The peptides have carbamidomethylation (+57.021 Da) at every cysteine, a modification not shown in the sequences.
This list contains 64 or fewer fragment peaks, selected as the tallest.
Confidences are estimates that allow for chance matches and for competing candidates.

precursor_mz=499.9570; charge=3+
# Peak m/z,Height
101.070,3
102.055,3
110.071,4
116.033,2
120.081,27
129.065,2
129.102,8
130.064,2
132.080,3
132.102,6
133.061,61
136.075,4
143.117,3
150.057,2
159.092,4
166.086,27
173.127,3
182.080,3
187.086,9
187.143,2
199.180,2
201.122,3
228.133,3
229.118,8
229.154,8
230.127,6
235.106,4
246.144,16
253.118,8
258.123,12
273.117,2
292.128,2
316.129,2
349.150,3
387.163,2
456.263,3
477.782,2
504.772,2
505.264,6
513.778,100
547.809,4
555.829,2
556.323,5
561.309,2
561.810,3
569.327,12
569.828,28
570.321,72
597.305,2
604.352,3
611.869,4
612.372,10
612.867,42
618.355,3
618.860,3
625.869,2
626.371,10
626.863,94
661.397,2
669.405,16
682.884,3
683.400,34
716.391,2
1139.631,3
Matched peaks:
  102.055 E immonium
  116.033 y_1-NH3
  133.061 y_1
  228.133 y_2-H2O
  229.118 y_2-NH3
  246.144 y_2
  456.263 b_7 2+
  504.772 b_8-H2O 2+
  505.264 b_8-NH3 2+
  513.778 b_8 2+
  561.309 b_9-H2O 2+
  561.810 b_9-NH3 2+
  569.327 y_5-H2O
  570.321 b_9 2+
  618.355 b_10-NH3 2+
  618.860 b_10-NH3 2+ 13C
  626.863 b_10 2+
  683.400 b_11 2+
  716.391 y_6
  1139.631 b_9
Sequences that fit:
#1 KRRIMPEDIIIN, probability 99%
Chemical formula: C65H116N20O18S; Matched intensity: 59%; Bond coverage: 6 of 11; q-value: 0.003; Species: Homo sapiens; Observed mass: 1496.849 Da; Stretches of unproven order: K1-P6

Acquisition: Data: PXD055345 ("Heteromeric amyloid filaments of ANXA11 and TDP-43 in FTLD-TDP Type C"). The sample analysed here came from Homo sapiens. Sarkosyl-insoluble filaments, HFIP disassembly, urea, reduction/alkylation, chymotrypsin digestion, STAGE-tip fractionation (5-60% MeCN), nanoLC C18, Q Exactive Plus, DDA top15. Experimental condition: material: prefrontal cortex, sarkosyl-insoluble filament extract; clinical group: FTLD-TDP type C; extract: sarkosyl-insoluble, chymotrypsin digest; fraction: 1. Proteins were subjected to digestion with chymotrypsin. Setup: Q Exactive Plus, HCD.